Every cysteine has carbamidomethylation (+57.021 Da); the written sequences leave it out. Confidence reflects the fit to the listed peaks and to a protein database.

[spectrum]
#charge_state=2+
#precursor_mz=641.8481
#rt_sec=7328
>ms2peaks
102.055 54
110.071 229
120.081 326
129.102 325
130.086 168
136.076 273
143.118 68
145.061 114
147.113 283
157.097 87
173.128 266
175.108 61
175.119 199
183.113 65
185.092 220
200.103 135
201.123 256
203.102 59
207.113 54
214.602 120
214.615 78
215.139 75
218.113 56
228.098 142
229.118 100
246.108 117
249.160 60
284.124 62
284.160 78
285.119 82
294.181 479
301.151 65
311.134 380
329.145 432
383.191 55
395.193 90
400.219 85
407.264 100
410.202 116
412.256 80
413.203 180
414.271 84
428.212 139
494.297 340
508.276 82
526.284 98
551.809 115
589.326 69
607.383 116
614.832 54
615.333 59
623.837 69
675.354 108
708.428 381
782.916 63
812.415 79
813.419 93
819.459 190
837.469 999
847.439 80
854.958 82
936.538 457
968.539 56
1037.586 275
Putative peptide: SGTTVETISIFK [toss-up, 50%]; else SGTTVETLSIFK [toss-up, 50%]
What each peak is under the best match: 147.113 is y1; 294.181 is y2; 407.264 is y3; 494.297 is y4; 607.383 is y5; 708.428 is y6; 837.469 is y7; 936.538 is y8; 1037.586 is y9; 145.061 is b2; 246.108 is b3; 129.102 is y1-H2O; 130.086 is y1-NH3; 819.459 is y7-H2O; 589.326 is y11-H2O^2+; 228.098 is b3-H2O; 329.145 is b4-H2O; 428.212 is b5-H2O; 218.113 is a3; 173.128 is internal TV-CO; 175.108 is internal TT-CO; 183.113 is internal TV-H2O; 185.092 is internal TT-H2O; 201.123 is internal TV; 203.102 is internal TT; 215.139 is internal TI; 229.118 is internal VE; 102.055 is Imm-E; 120.081 is Imm-F

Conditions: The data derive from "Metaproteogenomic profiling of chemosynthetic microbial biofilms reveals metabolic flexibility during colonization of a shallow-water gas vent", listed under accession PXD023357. Conditions of this sample: organism: microbial mat metagenome (Epsilon- and Gammaproteobacteria); material: filamentous microbial biofilm; setting: shallow-water marine gas vent, about 3 m depth; extract: total protein, Laemmli buffer and urea, in-gel trypsin digest; method: label-free nanoLC-MS/MS, C18, Q Exactive HF, data-dependent acquisition. Peptides were generated by digestion with trypsin.